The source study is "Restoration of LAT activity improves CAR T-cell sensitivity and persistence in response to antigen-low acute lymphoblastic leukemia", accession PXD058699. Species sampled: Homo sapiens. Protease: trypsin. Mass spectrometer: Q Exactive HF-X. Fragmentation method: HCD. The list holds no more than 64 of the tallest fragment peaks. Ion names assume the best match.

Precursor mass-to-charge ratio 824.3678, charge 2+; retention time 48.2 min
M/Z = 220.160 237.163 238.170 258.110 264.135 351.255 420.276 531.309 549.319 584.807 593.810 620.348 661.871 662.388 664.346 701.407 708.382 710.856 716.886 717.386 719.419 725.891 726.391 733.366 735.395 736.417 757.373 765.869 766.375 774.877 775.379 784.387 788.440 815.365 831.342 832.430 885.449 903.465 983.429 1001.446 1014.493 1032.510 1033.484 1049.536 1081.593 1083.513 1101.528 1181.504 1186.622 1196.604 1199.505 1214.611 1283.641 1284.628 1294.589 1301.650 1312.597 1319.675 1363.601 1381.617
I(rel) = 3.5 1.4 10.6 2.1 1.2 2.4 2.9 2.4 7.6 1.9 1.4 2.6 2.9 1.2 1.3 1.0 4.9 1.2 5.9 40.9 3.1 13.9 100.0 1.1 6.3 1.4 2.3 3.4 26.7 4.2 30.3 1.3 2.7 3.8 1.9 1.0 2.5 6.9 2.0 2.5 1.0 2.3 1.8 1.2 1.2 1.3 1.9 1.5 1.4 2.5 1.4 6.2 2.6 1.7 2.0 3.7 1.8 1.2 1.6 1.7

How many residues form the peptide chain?
Residues: 14.

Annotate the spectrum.
238.170 is y2; 351.255 is y3; 258.110 is b3; 620.348 is b6; 719.419 is b7; 1001.446 is b9; 220.160 is y2-18; 420.276 is y4-98; 549.319 is y5-98; 664.346 is y6-98; 831.342 is y7-98; 710.856 is y13-98^2+; 701.407 is b7-18; 788.440 is b8-98; 903.465 is b9-98; 983.429 is b9-18; 1032.510 is b10-98; 1199.505 is b11-98; 1312.597 is b12-98; 775.379 is p-98^2+; 815.365 is p-18^2+

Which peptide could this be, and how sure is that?
EGALSR[+6.0201]VS[+79.9663]DES[+79.9663]LSK[+4.0251] (near certain)

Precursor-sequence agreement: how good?
Error +0.7 ppm vs. calculated m/z 824.3672.